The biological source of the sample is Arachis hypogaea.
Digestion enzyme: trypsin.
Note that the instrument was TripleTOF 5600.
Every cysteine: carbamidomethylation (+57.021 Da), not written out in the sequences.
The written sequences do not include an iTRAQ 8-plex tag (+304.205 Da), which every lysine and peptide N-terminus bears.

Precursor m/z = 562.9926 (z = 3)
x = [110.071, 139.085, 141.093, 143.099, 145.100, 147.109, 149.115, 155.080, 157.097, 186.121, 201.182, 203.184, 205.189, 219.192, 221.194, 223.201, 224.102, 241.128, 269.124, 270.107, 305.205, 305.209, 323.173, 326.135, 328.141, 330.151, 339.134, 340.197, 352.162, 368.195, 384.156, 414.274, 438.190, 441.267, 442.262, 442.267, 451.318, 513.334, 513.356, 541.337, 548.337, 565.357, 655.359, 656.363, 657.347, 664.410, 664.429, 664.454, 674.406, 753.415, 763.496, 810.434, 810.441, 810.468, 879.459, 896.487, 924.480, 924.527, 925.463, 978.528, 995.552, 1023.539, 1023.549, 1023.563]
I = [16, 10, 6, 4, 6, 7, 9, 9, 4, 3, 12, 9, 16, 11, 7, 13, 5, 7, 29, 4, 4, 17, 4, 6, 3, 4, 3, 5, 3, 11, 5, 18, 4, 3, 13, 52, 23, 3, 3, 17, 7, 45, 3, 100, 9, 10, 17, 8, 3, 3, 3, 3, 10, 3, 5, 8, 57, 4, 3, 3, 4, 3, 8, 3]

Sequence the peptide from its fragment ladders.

Precursor m/z 562.9926, charge 3+, neutral mass 1685.956 Da.

From the C-terminus, the y series, with water plus one proton (19.018) as its origin:
y1 451.318: +432.300 = K(+304.21)
y2 565.357: +114.039 = N
y3 664.429: +99.072 = V
y4 763.496: +99.067 = V
From the last y ion up to MH+: 923.47 = unidentified residues

b series read N-terminus first; origin at a proton (1.007):
b1 442.267: +441.260 = H with the terminal +304.21
b2 541.337: +99.070 = V
b3 656.363: +115.026 = D
b4 753.415: +97.052 = P
b5 810.441: +57.026 = G
b6 924.480: +114.039 = N
b7 1023.549: +99.069 = V
MH+ - H2O - last b ion: 645.40 = unidentified residues

The sequence assigned to this spectrum is HVDPGNVVNK, and its computed mass is 1685.967 Da.

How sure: confident
Identified fragments: 110.071 = imm(H), 155.080 = int(PG), 269.124 = int(PGN), 270.107 = int(DPG), 305.209 = cleaved tag, 414.274 = a1, 442.267 = b1, 451.318 = y1, 541.337 = b2, 548.337 = y2-NH3, 565.357 = y2, 656.363 = b3, 664.429 = y3, 753.415 = b4, 763.496 = y4, 810.441 = b5, 896.487 = a6, 924.480 = b6, 995.552 = a7, 1023.549 = b7